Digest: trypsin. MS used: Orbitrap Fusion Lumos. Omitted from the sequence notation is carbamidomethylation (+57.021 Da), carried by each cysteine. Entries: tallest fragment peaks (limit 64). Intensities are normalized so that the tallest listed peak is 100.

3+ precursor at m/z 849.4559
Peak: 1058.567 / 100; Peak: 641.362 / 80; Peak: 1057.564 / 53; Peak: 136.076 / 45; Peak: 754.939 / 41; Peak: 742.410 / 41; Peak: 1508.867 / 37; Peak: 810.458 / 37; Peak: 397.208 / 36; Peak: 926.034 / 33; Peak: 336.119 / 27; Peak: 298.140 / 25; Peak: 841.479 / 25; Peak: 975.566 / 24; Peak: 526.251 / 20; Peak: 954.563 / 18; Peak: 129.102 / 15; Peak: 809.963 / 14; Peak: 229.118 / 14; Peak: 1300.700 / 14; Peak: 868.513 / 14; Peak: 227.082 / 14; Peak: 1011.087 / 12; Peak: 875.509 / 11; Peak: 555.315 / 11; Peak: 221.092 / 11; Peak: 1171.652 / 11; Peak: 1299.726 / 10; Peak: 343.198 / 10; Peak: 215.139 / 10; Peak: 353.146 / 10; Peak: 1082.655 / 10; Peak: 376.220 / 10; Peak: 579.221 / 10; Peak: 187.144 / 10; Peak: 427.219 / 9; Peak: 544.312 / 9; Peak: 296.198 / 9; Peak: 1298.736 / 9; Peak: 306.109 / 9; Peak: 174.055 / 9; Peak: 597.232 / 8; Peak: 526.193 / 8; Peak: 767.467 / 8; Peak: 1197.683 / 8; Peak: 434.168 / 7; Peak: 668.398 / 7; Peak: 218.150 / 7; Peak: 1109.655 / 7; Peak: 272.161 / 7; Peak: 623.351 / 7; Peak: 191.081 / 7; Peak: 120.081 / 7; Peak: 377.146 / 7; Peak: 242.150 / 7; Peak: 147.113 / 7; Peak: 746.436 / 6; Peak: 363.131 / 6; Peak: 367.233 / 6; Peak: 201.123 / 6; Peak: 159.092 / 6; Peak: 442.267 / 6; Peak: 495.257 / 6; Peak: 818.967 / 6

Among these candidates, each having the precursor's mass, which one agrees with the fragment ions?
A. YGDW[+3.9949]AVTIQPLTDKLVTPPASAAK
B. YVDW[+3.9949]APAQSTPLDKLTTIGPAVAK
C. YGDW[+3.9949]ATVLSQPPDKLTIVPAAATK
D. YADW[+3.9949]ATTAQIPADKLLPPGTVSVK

A
Per candidate, the matched b and y ions number 22 for A, 3 for B, 9 for C and 1 for D.

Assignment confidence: 90%
Assignments: 147.113 = y1; 218.150 = y2; 376.220 = y4; 544.312 = y6; 641.362 = y7; 742.410 = y8; 841.479 = y9; 954.563 = y10; 1082.655 = y11; 1197.683 = y12; 1298.736 = y13; 1508.867 = y15; 754.939 = y15++; 818.967 = y16++; 875.509 = y17++; 926.034 = y18++; 975.566 = y19++; 1011.087 = y20++; 221.092 = b2; 336.119 = b3; 526.193 = b4; 597.232 = b5; 129.102 = y1-H2O; 201.123 = y2-NH3; 272.161 = y3-NH3; 623.351 = y7-H2O; 809.963 = y16-H2O++; 810.458 = y16-NH3++; 579.221 = b5-H2O; 187.144 = TI-CO internal; 215.139 = TI internal; 242.150 = IQ internal; 306.109 = DW[+3.9949] internal; 343.198 = TIQ internal; 363.131 = GDW[+3.9949] internal; 377.146 = DW[+3.9949]A internal; 427.219 = PLTD internal; 434.168 = GDW[+3.9949]A internal; 442.267 = VTIQ internal; 495.257 = PPASAA internal; 555.315 = PLTDK internal; 668.398 = PLTDKL internal; 136.076 = imm. Y; 159.092 = imm. W